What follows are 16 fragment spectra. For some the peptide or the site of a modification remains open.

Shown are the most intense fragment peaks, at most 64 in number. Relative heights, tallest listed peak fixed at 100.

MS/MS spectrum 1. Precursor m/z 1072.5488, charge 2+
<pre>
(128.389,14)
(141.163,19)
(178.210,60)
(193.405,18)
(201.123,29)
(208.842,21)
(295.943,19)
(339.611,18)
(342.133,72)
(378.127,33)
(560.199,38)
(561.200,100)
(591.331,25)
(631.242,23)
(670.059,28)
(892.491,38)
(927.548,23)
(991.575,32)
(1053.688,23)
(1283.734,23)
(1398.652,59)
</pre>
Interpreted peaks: 591.331 (y5), 892.491 (y8), 991.575 (y9), 1283.734 (y12-CH4SO), 201.123 (a2)
Proposed peptide: DLNPEDIDQLVTLSGM(ox)VIR
Reliability: possible, 60%
Alternatives: other (possible, 40%)

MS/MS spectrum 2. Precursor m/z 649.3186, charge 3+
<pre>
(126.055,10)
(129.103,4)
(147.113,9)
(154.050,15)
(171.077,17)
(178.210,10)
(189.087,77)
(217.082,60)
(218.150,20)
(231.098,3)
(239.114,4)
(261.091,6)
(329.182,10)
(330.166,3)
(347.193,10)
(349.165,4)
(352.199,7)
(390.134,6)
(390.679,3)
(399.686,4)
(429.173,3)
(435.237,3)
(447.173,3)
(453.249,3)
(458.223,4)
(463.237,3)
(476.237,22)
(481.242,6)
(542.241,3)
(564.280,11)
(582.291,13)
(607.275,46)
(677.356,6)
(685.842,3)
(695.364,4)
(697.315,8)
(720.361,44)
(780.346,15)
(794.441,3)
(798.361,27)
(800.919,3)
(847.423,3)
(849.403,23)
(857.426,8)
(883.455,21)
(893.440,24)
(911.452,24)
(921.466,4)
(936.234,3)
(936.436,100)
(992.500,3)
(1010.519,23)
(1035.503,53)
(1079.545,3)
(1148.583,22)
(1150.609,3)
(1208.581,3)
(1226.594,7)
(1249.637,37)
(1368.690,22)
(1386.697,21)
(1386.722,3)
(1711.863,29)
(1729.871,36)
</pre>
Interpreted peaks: 147.113 (y1), 218.150 (y2), 347.193 (y3), 476.237 (y4), 607.275 (y5), 720.361 (y6), 849.403 (y7), 936.436 (y8), 1035.503 (y9), 1148.583 (y10), 1249.637 (y11), 1386.697 (y12), 800.919 (y14^2), 1729.871 (y15), 217.082 (b2), 447.173 (b4), 697.315 (b6), 349.165 (b6^2), 798.361 (b7), 399.686 (b7^2), 911.452 (b8), 1010.519 (b9), 1226.594 (b11), 129.103 (y1-H2O), 329.182 (y3-H2O), 330.166 (y3-NH3), 458.223 (y4-H2O), 1368.690 (y12-H2O), 1711.863 (y15-H2O), 542.241 (b5-H2O), 780.346 (b7-H2O), 390.679 (b7-H2O^2), 893.440 (b8-H2O), 992.500 (b9-H2O), 1079.545 (b10-H2O), 1208.581 (b11-H2O), 189.087 (a2), 883.455 (a8), 231.098 (internal-ET), 239.114 (internal-HT), 261.091 (internal-ME), 352.199 (internal-TIH), 390.134 (internal-MEE), 453.249 (internal-TIHT), 481.242 (internal-ETIH)
Proposed peptide: SEETIHTIVSELMEEAK
Reliability: confident, 99%
Mods: none | Monoisotopic mass: 1944.9350 Da | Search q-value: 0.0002

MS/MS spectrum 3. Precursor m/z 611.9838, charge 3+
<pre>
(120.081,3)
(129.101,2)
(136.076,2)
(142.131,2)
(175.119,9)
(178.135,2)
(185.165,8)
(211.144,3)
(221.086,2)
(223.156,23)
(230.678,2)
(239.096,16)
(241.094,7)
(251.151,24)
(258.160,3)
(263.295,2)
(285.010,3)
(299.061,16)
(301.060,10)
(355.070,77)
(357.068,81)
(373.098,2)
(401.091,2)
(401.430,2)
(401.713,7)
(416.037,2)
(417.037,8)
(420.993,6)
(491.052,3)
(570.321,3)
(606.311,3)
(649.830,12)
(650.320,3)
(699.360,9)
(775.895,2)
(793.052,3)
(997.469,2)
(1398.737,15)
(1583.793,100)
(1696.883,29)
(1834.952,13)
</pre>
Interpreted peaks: 175.119 (y1), 401.713 (y6^2), 649.830 (y11^2), 699.360 (y12^2), 1583.793 (y13), 1696.883 (y14), 251.151 (b2), 997.469 (y8-NH3), 1398.737 (b12-NH3), 223.156 (a2), 606.311 (p-NH3^3), 211.144 (internal-LP)
Proposed peptide: HLWVGNLPDNIREDR
Reliability: probable, 90%
Mods: none | Monoisotopic mass: 1832.9282 Da | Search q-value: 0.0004

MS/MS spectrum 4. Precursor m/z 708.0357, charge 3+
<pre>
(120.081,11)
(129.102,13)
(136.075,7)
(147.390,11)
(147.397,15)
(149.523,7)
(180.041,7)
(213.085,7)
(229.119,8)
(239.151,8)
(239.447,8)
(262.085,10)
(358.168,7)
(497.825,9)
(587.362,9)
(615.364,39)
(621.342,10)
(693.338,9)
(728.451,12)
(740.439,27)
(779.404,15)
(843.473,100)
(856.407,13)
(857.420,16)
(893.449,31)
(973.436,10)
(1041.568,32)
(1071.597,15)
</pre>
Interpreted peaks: 621.342 (y5), 779.404 (y7), 893.449 (y8), 615.364 (b5), 728.451 (b6), 843.473 (b7), 1071.597 (b9), 129.102 (y1-H2O), 358.168 (y3-NH3), 239.151 (b2-NH3), 120.081 (b2-NH3^2), 229.119 (internal-ID), 136.075 (imm. Y)
Proposed peptide: VRPYVIDLDSANGTFVNNK
Reliability: probable, 90%
Mods: none | Monoisotopic mass: 2121.0855 Da | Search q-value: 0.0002 | Source protein: Smad nuclear-interacting protein 1-like isoform X1 (LOC113497945, A0A7E5VZ19) | Residues: 575-593 | Organism: Trichoplusia ni

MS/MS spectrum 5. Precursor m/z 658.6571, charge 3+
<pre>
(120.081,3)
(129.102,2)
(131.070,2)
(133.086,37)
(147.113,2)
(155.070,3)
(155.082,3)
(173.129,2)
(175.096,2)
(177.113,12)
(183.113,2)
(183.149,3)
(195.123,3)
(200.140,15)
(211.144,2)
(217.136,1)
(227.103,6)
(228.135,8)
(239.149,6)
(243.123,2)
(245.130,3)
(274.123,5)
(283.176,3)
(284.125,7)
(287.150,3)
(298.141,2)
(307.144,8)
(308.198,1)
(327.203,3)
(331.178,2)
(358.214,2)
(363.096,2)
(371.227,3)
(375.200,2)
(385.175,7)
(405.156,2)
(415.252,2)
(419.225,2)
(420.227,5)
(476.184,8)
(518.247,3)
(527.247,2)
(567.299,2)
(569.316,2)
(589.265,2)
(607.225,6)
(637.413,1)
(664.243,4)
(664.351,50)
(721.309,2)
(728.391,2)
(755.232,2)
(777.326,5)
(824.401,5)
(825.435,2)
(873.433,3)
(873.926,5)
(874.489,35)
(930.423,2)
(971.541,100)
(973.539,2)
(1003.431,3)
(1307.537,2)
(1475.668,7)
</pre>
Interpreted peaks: 147.113 (y1), 307.144 (y2), 420.227 (y3), 567.299 (y4), 664.351 (y5), 874.489 (y7), 971.541 (y8), 476.184 (b4), 589.265 (b5), 777.326 (b7), 1003.431 (b9), 129.102 (y1-H2O), 183.113 (b2-H2O), 298.141 (b3-H2O), 173.129 (a2), 155.082 (internal-GP), 183.149 (internal-PL-CO), 211.144 (internal-PL), 217.136 (internal-LM-CO), 227.103 (internal-PE), 245.130 (internal-LM), 274.123 (internal-C(cam)L), 284.125 (internal-GPE), 308.198 (internal-PPL), 358.214 (internal-LPF), 363.096 (internal-SDC(cam)), 518.247 (internal-PFLC(cam)), 120.081 (imm. F)
Proposed peptide: ISDC(cam)LMGPEPPLPFLC(cam)K
Reliability: confident, 99%
Mods: carbamidomethylation on C4 and carbamidomethylation on C16 | Monoisotopic mass: 1972.9461 Da | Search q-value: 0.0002 | Source protein: Uncharacterized protein LOC113496072 (LOC113496072, A0A7E5VRQ4) | Residues: 143-159 | Organism: Trichoplusia ni

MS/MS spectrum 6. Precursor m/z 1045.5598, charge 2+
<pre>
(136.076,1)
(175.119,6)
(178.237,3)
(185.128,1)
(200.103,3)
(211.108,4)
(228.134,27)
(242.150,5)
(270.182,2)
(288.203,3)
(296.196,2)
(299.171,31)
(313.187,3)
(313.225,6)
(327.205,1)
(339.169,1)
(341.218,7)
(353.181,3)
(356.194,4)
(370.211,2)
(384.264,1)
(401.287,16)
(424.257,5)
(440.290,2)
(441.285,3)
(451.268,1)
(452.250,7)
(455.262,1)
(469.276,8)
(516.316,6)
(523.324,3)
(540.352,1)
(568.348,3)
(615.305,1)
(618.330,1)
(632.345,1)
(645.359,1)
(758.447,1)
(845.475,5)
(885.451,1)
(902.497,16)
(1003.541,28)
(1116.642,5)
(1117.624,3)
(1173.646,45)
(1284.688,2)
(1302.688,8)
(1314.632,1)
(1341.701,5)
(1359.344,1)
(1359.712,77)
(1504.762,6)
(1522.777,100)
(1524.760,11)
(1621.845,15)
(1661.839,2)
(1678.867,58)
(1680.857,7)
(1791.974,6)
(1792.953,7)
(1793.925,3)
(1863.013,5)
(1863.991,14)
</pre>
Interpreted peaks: 175.119 (y1), 288.203 (y2), 401.287 (y3), 516.316 (y4), 645.359 (y5), 758.447 (y6), 845.475 (y7), 902.497 (y8), 1003.541 (y9), 1116.642 (y10), 1173.646 (y11), 1302.688 (y12), 1359.712 (y13), 1522.777 (y14), 1621.845 (y15), 1678.867 (y16), 1791.974 (y17), 1863.013 (y18), 228.134 (b2), 299.171 (b3), 469.276 (b5), 568.348 (b6), 384.264 (y3-NH3), 1284.688 (y12-H2O), 1341.701 (y13-H2O), 1504.762 (y14-H2O), 1661.839 (y16-NH3), 211.108 (b2-NH3), 451.268 (b5-H2O), 452.250 (b5-NH3), 441.285 (a5), 540.352 (a6), 185.128 (internal-AL), 200.103 (internal-QA), 242.150 (internal-ALG), 270.182 (internal-LGV), 313.187 (internal-QAL), 341.218 (internal-ALGV), 370.211 (internal-QALG), 136.076 (imm. Y)
Proposed peptide: VQALGVYGEGLTGSLEDLLR
Reliability: confident, 99%
Mods: none | Monoisotopic mass: 2089.1055 Da | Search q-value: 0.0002 | Source protein: Aminopeptidase W07G4.4 (LOC113506144, A0A7E5WVD4) | Residues: 149-168 | Organism: Trichoplusia ni

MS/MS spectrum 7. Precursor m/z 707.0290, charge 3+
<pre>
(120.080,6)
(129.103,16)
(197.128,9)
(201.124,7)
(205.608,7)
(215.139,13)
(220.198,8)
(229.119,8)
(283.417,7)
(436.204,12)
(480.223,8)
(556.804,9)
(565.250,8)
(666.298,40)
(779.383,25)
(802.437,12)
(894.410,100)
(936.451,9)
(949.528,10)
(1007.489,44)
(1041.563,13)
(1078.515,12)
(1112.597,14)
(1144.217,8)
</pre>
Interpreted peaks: 436.204 (y4), 565.250 (y5), 666.298 (y6), 779.383 (y7), 894.410 (y8), 1007.489 (y9), 1041.563 (b9), 1112.597 (b10), 556.804 (b10^2), 129.103 (y1-H2O), 197.128 (internal-LT-H2O), 201.124 (internal-ID-CO), 215.139 (internal-LT), 229.119 (internal-ID)
Proposed peptide: KLNLELESNAIDLTESDSK
Reliability: probable, 90%
Mods: none | Monoisotopic mass: 2118.0692 Da | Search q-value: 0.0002 | Source protein: [histone H3]-lysine(36) N-trimethyltransferase (LOC113493169, A0A7E5VER3) | Residues: 192-210 | Organism: Trichoplusia ni

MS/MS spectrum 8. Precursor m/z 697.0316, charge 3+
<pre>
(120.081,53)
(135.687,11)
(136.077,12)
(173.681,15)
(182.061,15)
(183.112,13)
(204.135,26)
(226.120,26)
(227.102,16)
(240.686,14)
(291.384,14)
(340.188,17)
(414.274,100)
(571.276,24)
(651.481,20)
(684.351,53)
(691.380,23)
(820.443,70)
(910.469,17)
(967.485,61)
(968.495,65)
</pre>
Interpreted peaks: 204.135 (y2), 414.274 (y4), 691.380 (y6), 967.485 (y8), 571.276 (b5), 684.351 (b6), 910.469 (b8), 227.102 (internal-PE), 340.188 (internal-LPE), 120.081 (imm. F), 136.077 (imm. Y), 968.495 (y8+i)
Proposed peptide: INVEDLPEIVFENYPIGK
Reliability: probable, 90%
Mods: none | Monoisotopic mass: 2088.0779 Da | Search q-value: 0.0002 | Source protein: Tyrosine-protein kinase receptor (LOC113497147, A0A7E5VW47) | Residues: 329-346 | Organism: Trichoplusia ni

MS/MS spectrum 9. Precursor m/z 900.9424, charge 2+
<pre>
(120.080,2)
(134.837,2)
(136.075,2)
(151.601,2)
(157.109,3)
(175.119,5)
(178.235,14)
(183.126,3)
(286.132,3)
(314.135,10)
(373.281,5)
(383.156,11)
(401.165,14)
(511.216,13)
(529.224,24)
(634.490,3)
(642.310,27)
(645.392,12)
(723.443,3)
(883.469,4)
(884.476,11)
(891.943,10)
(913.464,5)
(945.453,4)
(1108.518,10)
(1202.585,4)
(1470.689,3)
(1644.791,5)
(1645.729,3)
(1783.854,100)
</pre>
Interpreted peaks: 175.119 (y1), 913.464 (y8), 1202.585 (y11), 1644.791 (y15), 945.453 (b9), 1108.518 (b10), 1470.689 (b13), 157.109 (y1-H2O), 891.943 (p-H2O^2), 120.080 (imm. F), 136.075 (imm. Y)
Proposed peptide: RAQNEAFAGYFSQVGR
Reliability: probable, 90%
Mods: none | Monoisotopic mass: 1799.8703 Da | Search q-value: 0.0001 | Source protein: Protein NipSnap (LOC113502831, A0A7E5WI40) | Residues: 204-219 | Organism: Trichoplusia ni

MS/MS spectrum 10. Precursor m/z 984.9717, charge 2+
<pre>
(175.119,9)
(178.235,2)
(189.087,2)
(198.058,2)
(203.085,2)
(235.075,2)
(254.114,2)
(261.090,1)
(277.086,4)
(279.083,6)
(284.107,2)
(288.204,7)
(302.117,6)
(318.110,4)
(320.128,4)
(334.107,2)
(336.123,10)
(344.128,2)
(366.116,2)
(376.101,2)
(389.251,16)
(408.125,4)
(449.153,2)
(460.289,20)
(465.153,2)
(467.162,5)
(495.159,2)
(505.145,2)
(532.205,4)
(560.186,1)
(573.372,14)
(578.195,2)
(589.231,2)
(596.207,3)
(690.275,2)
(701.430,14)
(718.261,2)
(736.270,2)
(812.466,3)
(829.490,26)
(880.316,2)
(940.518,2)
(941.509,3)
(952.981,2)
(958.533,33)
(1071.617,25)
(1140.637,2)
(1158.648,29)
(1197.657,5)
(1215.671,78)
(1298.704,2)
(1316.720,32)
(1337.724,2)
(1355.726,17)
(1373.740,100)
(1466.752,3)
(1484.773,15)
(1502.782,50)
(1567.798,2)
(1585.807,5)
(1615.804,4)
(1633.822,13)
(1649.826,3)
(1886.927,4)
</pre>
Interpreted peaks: 175.119 (y1), 288.204 (y2), 389.251 (y3), 460.289 (y4), 573.372 (y5), 701.430 (y6), 829.490 (y7), 958.533 (y8), 1071.617 (y9), 1158.648 (y10), 1215.671 (y11), 1316.720 (y12), 1373.740 (y13), 1502.782 (y14), 1633.822 (y15), 189.087 (b2), 336.123 (b3), 467.162 (b4), 596.207 (b5), 812.466 (y7-NH3), 940.518 (y8-H2O), 941.509 (y8-NH3), 1140.637 (y10-H2O), 1197.657 (y11-H2O), 1298.704 (y12-H2O), 1355.726 (y13-H2O), 1484.773 (y14-H2O), 1615.804 (y15-H2O), 318.110 (b3-H2O), 449.153 (b4-H2O), 532.205 (b5-CH4SO), 578.195 (b5-H2O), 589.231 (b6-CH4SO), 690.275 (b7-CH4SO), 736.270 (b7-H2O), 880.316 (b9-H2O), 235.075 (internal-SM(ox)), 261.090 (internal-ME), 279.083 (internal-M(ox)M), 366.116 (internal-SM(ox)M), 408.125 (internal-M(ox)ME), 495.159 (internal-SM(ox)ME)
Proposed peptide: TSM(ox)MEGTGSLEQQLATLR
Reliability: probable, 90%
Alternatives: TSMM(ox)EGTGSLEQQLATLR (unlikely, 5%)
These differ only in where the modification sits.
Mods: oxidation on M3 | Monoisotopic mass: 1967.9292 Da | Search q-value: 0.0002 | Source protein: Spectrin alpha chain isoform X1 (LOC113494614, A0A7E5VKL6) | Residues: 2206-2223 | Organism: Trichoplusia ni

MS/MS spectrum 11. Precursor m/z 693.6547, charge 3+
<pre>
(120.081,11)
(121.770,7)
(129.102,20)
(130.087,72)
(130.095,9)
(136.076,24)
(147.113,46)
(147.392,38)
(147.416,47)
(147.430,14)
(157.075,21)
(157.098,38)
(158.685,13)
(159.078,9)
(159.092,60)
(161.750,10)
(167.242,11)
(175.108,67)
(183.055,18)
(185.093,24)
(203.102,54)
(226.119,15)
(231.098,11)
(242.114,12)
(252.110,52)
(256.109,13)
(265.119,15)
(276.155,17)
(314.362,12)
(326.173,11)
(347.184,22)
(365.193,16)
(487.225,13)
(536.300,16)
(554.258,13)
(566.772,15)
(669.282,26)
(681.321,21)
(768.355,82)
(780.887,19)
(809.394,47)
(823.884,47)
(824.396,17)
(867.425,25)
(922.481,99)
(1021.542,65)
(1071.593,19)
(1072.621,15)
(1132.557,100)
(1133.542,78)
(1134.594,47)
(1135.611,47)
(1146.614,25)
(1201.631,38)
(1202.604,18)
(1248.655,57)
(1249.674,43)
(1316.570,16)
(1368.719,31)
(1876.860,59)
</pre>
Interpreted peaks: 147.113 (y1), 276.155 (y2), 1132.557 (y10), 566.772 (y10^2), 823.884 (y14^2), 1876.860 (y16), 203.102 (b2), 129.102 (y1-H2O), 130.087 (y1-NH3), 185.093 (b2-H2O), 175.108 (a2), 120.081 (imm. F), 159.092 (imm. W)
Proposed peptide: TTTEFTEHPANASMWVEK
Reliability: probable, 90%
Mods: none | Monoisotopic mass: 2077.9415 Da | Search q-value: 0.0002 | Source protein: Replication factor C subunit 1 (LOC113492940, A0A7E5VDX1) | Residues: 506-523 | Organism: Trichoplusia ni

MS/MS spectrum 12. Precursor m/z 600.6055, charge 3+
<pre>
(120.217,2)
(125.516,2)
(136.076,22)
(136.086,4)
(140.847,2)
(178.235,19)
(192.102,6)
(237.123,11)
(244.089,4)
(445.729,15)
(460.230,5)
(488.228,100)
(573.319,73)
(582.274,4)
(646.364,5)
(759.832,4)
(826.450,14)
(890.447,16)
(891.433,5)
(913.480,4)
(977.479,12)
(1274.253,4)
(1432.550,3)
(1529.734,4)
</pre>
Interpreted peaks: 646.364 (y6), 890.447 (y8), 445.729 (y8^2), 977.479 (y9), 582.274 (y10^2), 826.450 (y8-CH4SO), 913.480 (y9-CH4SO), 759.832 (y13-NH3^2), 237.123 (a2), 136.076 (imm. Y)
Proposed peptide: YTEDQWSPM(ox)NTAGRK
Reliability: probable, 90%
Mods: oxidation on M9 | Monoisotopic mass: 1798.7944 Da | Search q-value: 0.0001 | Source protein: Eukaryotic translation initiation factor 4 gamma 3 isoform X1 (LOC113495640, A0A7E5VPR5) | Residues: 853-867 | Organism: Trichoplusia ni

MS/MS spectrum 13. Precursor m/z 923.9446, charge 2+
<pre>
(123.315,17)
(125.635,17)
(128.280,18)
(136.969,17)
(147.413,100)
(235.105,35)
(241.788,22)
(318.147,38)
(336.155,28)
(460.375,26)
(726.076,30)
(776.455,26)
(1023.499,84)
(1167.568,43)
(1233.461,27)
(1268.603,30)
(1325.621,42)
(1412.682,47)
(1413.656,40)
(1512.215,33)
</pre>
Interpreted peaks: 1023.499 (y9), 1167.568 (y11), 1268.603 (y12), 1325.621 (y13), 1412.682 (y14), 235.105 (b2), 336.155 (b3), 318.147 (b3-H2O)
Proposed peptide: YATVSGTGSPVGEEVHEK
Reliability: probable, 90%
Mods: none | Monoisotopic mass: 1845.8745 Da | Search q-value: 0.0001

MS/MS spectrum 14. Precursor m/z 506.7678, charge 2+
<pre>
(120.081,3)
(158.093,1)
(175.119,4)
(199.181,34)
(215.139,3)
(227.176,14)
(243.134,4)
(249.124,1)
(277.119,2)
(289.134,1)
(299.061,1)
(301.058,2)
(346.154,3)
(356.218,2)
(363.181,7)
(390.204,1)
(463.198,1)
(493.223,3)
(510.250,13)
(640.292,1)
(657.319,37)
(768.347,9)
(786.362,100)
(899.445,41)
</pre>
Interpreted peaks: 175.119 (y1), 363.181 (y3), 510.250 (y4), 657.319 (y5), 786.362 (y6), 899.445 (y7), 227.176 (b2), 356.218 (b3), 158.093 (y1-NH3), 289.134 (y2-NH3), 346.154 (y3-NH3), 493.223 (y4-NH3), 640.292 (y5-NH3), 768.347 (y6-H2O), 199.181 (a2), 215.139 (internal-LE-CO), 243.134 (internal-LE), 249.124 (internal-EF-CO), 277.119 (internal-EF), 390.204 (internal-LEF), 120.081 (imm. F)
Proposed peptide: ILEFFGMR
Reliability: confident, 99%
Mods: none | Monoisotopic mass: 1011.5212 Da | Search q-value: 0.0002 | Source protein: Protein disulfide-isomerase (LOC113501048, A0A7E5WAY7) | Residues: 299-306 | Organism: Trichoplusia ni

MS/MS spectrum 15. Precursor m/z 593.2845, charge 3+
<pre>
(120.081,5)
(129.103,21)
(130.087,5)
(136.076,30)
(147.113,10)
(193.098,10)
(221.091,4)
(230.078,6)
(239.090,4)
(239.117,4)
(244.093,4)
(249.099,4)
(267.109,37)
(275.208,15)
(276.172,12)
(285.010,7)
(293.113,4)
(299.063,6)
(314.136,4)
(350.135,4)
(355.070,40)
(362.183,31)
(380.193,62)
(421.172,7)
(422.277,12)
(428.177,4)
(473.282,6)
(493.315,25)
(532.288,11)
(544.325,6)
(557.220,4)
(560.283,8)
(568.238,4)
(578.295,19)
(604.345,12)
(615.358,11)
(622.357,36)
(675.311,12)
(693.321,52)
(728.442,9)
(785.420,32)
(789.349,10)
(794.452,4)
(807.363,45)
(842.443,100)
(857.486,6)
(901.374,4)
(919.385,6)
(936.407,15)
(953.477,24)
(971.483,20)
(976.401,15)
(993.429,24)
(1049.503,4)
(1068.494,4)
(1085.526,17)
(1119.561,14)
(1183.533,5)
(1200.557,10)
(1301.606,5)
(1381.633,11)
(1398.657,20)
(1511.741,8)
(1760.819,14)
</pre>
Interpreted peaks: 147.113 (y1), 275.208 (y2), 422.277 (y3), 493.315 (y4), 622.357 (y5), 785.420 (y6), 842.443 (y7), 971.483 (y8), 1085.526 (y9), 1200.557 (y10), 1301.606 (y11), 1398.657 (y12), 1511.741 (y13), 267.109 (b2), 380.193 (b3), 578.295 (b5), 693.321 (b6), 807.363 (b7), 936.407 (b8), 993.429 (b9), 129.103 (y1-H2O), 130.087 (y1-NH3), 604.345 (y5-H2O), 953.477 (y8-H2O), 1068.494 (y9-NH3), 1183.533 (y10-NH3), 1381.633 (y12-NH3), 249.099 (b2-H2O), 362.183 (b3-H2O), 560.283 (b5-H2O), 675.311 (b6-H2O), 789.349 (b7-H2O), 919.385 (b8-NH3), 976.401 (b9-NH3), 239.117 (a2), 193.098 (internal-GY-CO), 221.091 (internal-GY), 230.078 (internal-DN), 244.093 (internal-NE), 276.172 (internal-FK), 293.113 (internal-YE), 314.136 (internal-PTD), 350.135 (internal-EGY), 421.172 (internal-GYEA), 428.177 (internal-PTDN), 557.220 (internal-PTDNE), 120.081 (imm. F), 136.076 (imm. Y)
Proposed peptide: HELPTDNEGYEAFKK
Reliability: confident, 99%
Mods: none | Monoisotopic mass: 1776.8319 Da | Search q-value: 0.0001 | Source protein: E3 ubiquitin-protein ligase RNF181 (LOC113496401, A0A7E5VSZ7) | Residues: 112-126 | Organism: Trichoplusia ni

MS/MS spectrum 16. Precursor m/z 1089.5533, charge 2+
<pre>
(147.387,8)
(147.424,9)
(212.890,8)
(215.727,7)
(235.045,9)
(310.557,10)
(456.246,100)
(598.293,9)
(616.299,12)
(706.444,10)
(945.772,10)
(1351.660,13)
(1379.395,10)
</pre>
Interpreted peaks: 456.246 (y4), 616.299 (b7), 598.293 (b7-H2O)
Proposed peptide: ASDLASAIVTLATVDYMPPDK
Reliability: possible, 60%
Alternatives: other (possible, 40%)

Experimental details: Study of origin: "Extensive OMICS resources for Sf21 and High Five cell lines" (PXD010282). The study covers Spodoptera frugiperda and Trichoplusia ni. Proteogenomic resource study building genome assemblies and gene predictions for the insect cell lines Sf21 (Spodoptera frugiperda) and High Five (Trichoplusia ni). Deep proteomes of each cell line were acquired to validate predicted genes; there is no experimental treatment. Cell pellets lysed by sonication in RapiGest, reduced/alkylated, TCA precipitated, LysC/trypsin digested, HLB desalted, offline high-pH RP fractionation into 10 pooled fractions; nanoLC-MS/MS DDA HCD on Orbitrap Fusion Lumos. Enzyme: trypsin. Multiply charged fragments may be listed at their singly charged m/z, since the data were charge-deconvoluted.